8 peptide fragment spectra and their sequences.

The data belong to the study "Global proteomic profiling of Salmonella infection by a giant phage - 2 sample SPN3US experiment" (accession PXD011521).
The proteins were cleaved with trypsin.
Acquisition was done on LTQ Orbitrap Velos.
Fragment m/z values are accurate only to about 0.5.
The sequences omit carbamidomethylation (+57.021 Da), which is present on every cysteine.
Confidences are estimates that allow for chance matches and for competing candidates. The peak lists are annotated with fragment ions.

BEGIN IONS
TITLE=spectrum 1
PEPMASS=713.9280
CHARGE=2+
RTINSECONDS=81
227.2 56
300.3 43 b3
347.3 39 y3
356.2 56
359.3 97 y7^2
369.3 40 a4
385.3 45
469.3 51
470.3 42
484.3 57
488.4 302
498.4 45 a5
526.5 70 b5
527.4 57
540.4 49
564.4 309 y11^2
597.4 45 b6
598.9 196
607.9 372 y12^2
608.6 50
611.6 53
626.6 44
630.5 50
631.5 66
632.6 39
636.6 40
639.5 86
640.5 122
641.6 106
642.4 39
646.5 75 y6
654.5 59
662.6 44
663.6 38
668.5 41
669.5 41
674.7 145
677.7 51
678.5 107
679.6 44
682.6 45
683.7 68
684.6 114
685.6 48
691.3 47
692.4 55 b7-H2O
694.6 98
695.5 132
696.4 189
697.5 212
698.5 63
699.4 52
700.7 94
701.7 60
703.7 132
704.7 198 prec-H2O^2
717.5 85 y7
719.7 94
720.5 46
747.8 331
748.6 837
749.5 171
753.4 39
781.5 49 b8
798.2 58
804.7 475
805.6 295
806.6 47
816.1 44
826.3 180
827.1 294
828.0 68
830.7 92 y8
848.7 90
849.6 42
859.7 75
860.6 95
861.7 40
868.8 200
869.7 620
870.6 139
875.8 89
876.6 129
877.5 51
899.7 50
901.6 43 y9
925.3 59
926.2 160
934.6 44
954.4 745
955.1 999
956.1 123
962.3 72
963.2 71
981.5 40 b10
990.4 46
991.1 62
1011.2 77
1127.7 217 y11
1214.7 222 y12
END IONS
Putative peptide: LVSPEAIASLVVTK [99%]
PTMs: none | Calculated mass: 1425.8443 Da | Bonds covered: 8 of 13

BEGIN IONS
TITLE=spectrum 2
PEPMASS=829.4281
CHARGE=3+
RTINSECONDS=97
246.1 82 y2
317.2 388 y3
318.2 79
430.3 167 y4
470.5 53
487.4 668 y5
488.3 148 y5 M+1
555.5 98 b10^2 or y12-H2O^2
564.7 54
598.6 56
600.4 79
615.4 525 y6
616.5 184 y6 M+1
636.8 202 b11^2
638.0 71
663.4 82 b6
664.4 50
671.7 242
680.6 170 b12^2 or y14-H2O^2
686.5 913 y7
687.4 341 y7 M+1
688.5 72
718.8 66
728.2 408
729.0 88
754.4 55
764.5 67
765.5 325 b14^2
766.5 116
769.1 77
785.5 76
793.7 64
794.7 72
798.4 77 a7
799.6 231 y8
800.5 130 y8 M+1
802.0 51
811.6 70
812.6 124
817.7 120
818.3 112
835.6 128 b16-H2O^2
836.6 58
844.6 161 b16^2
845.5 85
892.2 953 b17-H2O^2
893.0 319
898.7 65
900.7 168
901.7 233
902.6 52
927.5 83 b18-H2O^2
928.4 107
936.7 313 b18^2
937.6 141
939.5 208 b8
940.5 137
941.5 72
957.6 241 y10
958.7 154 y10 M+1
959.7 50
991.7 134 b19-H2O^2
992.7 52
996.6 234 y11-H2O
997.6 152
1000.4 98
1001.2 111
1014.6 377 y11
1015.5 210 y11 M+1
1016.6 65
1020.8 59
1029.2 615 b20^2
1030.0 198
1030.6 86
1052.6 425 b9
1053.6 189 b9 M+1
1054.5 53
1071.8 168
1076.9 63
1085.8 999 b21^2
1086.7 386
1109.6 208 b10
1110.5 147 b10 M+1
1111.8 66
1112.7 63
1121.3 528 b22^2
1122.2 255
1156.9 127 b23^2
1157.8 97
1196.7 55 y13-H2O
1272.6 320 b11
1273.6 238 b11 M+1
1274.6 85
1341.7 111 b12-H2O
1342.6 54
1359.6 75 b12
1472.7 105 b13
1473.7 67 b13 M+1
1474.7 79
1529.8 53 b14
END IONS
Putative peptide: (pyro)-QPHGPYYLLGYSLGGTLAQGIAAR [99%]
PTMs: cyclisation to pyroglutamate on the N-terminus | Calculated mass: 2485.2754 Da | Bonds covered: 16 of 23

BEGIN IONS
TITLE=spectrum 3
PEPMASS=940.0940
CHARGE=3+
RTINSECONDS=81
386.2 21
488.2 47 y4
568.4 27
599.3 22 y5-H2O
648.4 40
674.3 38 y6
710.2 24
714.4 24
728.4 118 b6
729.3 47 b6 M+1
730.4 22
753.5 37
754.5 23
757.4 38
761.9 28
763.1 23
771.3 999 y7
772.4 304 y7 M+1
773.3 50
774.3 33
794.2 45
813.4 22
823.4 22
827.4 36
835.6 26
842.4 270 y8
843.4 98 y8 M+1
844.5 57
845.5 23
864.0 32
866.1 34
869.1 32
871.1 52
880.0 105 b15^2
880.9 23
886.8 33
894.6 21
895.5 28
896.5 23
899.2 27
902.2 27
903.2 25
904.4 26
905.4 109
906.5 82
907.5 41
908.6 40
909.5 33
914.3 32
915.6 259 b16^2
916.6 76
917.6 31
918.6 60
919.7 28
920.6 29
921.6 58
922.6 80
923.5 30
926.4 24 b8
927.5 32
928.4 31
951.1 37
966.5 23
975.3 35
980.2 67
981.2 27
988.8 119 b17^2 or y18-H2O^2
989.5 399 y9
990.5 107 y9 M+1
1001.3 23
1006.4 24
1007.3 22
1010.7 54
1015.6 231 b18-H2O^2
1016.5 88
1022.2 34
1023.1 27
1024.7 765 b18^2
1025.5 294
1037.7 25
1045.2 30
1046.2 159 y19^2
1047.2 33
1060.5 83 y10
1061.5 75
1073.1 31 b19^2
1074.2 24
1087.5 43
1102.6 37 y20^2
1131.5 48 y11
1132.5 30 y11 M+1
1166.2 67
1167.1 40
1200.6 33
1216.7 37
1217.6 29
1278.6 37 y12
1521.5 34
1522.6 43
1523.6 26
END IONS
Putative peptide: GSYCFIPTERDDVFAAFAPGETPDR [99%]
PTMs: only the fixed ones | Calculated mass: 2817.2704 Da | Bonds covered: 11 of 24

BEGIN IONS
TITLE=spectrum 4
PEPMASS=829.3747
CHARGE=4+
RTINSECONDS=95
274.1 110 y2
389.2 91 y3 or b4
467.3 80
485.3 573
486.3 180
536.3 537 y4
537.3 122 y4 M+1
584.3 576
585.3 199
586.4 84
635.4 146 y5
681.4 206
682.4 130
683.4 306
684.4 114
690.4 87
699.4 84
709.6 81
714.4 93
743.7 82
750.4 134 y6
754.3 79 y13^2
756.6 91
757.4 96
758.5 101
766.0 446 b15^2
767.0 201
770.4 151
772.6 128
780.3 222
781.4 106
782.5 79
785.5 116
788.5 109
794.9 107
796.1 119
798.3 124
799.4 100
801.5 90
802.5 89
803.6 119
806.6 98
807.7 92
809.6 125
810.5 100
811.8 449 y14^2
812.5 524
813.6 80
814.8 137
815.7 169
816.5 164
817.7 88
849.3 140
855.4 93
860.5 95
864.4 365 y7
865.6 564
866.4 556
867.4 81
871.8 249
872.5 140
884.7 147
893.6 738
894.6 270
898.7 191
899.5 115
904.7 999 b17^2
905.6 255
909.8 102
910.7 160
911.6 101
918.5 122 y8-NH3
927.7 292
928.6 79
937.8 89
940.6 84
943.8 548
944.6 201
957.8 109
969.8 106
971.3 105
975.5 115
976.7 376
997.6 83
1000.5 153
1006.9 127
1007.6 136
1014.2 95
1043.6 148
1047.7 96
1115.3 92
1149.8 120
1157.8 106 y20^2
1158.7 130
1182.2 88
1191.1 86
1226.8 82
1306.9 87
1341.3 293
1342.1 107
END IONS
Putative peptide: STEAGGSYTFSSQNIYDQVKDTANDVFDVR [90%]
PTMs: none | Calculated mass: 3313.5011 Da | Bonds covered: 9 of 29

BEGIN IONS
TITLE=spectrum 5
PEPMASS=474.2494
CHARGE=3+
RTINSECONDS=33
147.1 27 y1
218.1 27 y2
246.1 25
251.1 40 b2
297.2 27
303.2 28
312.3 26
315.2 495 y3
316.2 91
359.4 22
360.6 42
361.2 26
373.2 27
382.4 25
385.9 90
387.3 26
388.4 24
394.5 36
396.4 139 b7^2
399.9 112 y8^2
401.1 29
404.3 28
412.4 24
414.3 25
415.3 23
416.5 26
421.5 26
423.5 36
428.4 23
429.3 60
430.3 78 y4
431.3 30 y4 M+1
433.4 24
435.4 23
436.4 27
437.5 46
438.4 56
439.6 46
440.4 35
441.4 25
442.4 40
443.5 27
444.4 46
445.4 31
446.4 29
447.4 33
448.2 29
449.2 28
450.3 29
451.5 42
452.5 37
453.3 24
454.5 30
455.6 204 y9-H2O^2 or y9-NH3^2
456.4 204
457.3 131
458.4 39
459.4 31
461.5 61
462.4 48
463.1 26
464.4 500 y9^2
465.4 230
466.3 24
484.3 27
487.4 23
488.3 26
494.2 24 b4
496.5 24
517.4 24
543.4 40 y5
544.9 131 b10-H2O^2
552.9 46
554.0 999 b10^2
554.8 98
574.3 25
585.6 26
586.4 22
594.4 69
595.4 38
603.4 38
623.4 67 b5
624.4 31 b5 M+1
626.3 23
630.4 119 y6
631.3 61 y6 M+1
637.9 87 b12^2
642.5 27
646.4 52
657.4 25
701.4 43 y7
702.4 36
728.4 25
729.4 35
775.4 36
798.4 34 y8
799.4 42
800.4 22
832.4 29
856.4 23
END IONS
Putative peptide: HIKDEPASLDPAK [85%]; or HLKDEPASLDPAK [15%]
The sequence fits with Ile and with Leu.
PTMs: none | Calculated mass: 1419.7358 Da | Bonds covered: 10 of 12

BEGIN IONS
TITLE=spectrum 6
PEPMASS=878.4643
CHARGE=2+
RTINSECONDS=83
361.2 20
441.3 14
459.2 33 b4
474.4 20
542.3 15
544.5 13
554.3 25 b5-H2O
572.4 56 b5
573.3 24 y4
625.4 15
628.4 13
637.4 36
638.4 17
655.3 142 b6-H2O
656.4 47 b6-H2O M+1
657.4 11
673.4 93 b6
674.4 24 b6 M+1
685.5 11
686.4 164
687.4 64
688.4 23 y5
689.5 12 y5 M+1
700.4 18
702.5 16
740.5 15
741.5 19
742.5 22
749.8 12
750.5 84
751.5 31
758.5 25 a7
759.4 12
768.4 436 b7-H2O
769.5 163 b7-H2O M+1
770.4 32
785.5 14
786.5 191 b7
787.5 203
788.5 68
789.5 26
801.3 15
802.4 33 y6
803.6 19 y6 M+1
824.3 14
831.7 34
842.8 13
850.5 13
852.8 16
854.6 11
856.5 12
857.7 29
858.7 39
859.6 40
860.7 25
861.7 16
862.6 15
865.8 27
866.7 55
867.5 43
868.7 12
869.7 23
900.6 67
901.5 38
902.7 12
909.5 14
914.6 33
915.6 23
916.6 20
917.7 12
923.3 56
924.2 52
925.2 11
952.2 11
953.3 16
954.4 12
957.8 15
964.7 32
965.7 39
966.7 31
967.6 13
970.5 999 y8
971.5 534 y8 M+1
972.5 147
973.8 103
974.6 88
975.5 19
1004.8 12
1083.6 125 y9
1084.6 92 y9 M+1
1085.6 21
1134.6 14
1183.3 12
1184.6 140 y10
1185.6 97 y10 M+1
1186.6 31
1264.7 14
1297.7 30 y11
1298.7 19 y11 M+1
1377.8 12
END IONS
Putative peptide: SEELLTLPANDVLWR [99%]
PTMs: none | Calculated mass: 1754.9203 Da | Bonds covered: 7 of 14

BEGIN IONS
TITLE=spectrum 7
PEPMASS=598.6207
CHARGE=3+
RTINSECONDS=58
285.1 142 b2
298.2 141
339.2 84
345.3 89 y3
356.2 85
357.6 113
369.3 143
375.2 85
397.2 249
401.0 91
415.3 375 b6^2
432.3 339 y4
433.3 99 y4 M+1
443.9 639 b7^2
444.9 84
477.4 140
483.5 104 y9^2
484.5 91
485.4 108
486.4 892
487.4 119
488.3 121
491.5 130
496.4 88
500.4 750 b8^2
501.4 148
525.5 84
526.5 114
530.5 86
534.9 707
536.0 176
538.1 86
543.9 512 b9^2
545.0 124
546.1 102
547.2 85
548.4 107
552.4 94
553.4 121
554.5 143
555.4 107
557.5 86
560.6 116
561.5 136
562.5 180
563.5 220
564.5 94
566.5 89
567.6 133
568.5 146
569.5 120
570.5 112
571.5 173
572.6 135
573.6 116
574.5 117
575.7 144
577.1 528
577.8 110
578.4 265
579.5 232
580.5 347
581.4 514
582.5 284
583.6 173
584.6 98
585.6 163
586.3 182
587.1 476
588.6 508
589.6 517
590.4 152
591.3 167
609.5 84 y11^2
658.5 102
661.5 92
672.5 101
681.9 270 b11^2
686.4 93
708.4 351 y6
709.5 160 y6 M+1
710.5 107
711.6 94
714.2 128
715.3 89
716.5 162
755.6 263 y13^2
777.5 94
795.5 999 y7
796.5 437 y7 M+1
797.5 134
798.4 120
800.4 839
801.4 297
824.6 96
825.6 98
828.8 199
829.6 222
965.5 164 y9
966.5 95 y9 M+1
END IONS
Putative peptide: HFYEHDGISLYSIGR [99%]
PTMs: none | Calculated mass: 1792.8533 Da | Bonds covered: 8 of 14

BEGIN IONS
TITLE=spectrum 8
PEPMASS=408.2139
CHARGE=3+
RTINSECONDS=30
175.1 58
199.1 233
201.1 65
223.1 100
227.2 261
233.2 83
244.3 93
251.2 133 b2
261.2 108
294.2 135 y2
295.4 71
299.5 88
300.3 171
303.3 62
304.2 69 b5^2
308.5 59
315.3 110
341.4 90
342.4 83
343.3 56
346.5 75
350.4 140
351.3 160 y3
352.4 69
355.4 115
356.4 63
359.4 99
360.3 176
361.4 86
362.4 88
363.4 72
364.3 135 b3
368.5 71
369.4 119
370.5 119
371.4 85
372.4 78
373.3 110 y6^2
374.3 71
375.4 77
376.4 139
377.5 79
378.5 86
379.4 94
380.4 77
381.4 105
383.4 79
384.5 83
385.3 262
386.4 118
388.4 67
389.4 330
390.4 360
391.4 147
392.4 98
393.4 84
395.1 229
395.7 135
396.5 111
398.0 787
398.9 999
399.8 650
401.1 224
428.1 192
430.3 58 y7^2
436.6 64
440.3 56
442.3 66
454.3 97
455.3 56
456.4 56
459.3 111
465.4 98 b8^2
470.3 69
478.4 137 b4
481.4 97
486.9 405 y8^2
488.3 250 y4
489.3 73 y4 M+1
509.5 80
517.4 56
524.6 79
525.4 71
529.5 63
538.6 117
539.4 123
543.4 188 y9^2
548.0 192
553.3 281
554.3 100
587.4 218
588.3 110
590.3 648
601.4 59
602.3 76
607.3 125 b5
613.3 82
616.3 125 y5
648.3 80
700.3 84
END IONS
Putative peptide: HILNEQHGFK [99%]
PTMs: none | Calculated mass: 1221.6255 Da | Bonds covered: 8 of 9